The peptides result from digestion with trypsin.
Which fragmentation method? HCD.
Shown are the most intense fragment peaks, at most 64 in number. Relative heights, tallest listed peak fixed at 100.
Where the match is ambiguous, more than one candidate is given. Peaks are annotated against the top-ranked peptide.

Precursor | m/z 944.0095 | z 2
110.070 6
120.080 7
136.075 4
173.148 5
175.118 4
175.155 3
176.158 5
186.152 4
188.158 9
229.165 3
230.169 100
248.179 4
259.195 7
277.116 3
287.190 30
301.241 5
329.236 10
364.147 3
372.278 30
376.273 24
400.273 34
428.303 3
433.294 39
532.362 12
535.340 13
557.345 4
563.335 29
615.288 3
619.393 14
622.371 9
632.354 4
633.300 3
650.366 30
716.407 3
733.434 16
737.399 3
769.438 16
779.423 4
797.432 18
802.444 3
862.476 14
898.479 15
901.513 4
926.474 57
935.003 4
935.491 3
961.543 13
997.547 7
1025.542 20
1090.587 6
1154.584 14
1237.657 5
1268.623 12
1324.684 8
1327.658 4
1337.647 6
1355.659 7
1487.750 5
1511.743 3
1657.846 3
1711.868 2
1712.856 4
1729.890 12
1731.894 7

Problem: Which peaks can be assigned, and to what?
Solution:
376.273,y_1 +K[+229.1629]
433.294,y_2 +G
532.362,y_3 +V
619.393,y_4 +S
733.434,y_5 +N
862.476,y_6 +E
961.543,y_7 +V
1090.587,y_8 +E
1237.657,y_9 +F
1324.684,y_10 +S
1487.750,y_11 +Y
287.190,b_1 +[+229.1629]-G
400.273,b_2 +L
563.335,b_3 +Y
650.366,b_4 +S
797.432,b_5 +F
926.474,b_6 +E
1025.542,b_7 +V
1154.584,b_8 +E
1268.623,b_9 +N
1355.659,b_10 +S
1511.743,b_12 +VG
716.407,y_5-NH3
632.354,b_4-H2O
779.423,b_5-H2O
1337.647,b_10-H2O
259.195,a_1
372.278,a_2
535.340,a_3
622.371,a_4
769.438,a_5
898.479,a_6
997.547,a_7
1327.658,a_10
935.003,precursor-H2O++
935.491,precursor-NH3++
277.116,internal-FE
364.147,internal-SFE
120.080,imm F
136.075,imm Y
230.169,cleaved tag

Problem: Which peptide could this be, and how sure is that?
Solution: [+229.1629]-GLYSFEVENSVGK[+229.1629], probability 99%